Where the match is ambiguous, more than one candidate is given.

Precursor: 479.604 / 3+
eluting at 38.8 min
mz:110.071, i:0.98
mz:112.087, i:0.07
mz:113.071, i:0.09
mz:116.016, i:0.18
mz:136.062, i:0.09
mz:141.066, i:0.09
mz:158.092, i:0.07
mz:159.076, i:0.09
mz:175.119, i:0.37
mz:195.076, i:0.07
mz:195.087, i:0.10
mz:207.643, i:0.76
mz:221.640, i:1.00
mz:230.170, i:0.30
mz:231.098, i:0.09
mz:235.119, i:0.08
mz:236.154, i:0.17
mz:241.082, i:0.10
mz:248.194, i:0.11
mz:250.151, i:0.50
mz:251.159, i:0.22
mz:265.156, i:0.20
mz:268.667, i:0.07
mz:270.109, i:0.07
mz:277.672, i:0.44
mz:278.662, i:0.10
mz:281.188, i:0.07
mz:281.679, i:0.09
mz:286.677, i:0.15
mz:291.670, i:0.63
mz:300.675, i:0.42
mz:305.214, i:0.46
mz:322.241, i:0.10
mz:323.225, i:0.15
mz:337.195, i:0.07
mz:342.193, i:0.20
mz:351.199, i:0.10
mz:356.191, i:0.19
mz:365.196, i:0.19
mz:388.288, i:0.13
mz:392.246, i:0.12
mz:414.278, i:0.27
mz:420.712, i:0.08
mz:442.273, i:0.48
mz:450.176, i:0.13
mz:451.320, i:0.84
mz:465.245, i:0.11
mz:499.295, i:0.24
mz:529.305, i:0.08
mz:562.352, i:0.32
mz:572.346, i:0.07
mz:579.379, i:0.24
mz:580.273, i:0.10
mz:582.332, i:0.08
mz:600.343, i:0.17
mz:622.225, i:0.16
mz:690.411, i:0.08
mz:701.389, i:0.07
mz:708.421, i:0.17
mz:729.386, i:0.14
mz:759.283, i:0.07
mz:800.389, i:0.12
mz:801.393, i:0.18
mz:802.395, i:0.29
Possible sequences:
1. [+304.2071]-HGTEEQK[+304.2071], 99%
Modifications: a TMTpro tag on the N-terminus and a TMTpro tag on K7 | Matched intensity: 57% | Bond coverage: 6 of 6 | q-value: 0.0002 | Protein: Short/branched chain specific acyl-CoA dehydrogenase, mitochondrial (ACADSB, P45954) | Position in protein: 153-159 | Protein's organism: Homo sapiens | Observed mass: 1435.790 Da
Fragment ions: b1(2+) (221.640), H immonium (110.071), y1 (451.320), b3-H2O(2+) (291.670), b2(2+) (250.151), b1 (442.273), tag ion (305.214), b3(2+) (300.675), y2-NH3 (562.352), a1 (414.278), b2 (499.295), y2 (579.379), b4-H2O(2+) (356.191), b4(2+) (365.196), b3 (600.343), y3 (708.421), b4 (729.386), y2-NH3(2+) (281.679), int. GT-H2O (141.066), int. GT (159.076), int. TE (231.098), b5-H2O(2+) (420.712), y3-H2O (690.411), b3-H2O (582.332), a3 (572.346), a4 (701.389)

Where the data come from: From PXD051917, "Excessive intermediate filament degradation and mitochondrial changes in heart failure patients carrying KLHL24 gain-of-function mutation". Biological source: Homo sapiens. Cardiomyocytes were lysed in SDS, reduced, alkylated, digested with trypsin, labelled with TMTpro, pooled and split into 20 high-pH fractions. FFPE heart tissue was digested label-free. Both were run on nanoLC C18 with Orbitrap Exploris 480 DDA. The peptides come from proteins digested with trypsin. Tandem mass spectra were obtained on Orbitrap Exploris 480 by means of HCD fragmentation.